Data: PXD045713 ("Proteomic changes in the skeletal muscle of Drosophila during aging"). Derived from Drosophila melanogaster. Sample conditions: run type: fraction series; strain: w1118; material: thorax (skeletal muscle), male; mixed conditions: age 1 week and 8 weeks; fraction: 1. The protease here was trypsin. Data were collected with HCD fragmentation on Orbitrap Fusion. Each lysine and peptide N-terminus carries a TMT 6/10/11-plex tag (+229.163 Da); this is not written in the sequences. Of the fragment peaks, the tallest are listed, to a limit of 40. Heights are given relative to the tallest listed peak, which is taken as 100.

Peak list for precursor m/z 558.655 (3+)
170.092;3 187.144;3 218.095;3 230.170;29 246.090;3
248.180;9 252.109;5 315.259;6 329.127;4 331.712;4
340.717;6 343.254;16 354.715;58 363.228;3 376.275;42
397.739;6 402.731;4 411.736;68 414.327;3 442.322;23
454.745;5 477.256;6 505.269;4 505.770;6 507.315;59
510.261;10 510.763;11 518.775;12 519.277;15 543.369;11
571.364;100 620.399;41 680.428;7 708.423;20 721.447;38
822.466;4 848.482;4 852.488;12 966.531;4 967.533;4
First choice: LVEHNMTLMK
Assignment confidence: confident
Runners-up: n/a
Formula: C68[13C]8H130N16[15N]2O19S2 | Monoisotopic mass: 1672.9410 Da | Share of listed intensity explained: 88% | Backbone bonds with an ion: 9 of 9 | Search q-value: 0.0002 | Protein: Proline dehydrogenase 1, mitochondrial (slgA, Q04499) | Location: 148-157 | Measured neutral mass: 1672.943 Da
Matched peaks:
218.095: NM-CO internal
230.170: tag ion
246.090: NM internal
252.109: HN internal
315.259: a1
343.254: b1
354.715: b4 2+
376.275: y1
402.731: b5-H2O 2+
411.736: b5 2+
414.327: a2
442.322: b2
477.256: b6 2+
507.315: y2
518.775: b7-H2O 2+
519.277: b7-H2O 2+ M+1
543.369: a3
571.364: b3
620.399: y3
680.428: a4
708.423: b4
721.447: y4
822.466: b5
852.488: y5
966.531: y6
967.533: y6 M+1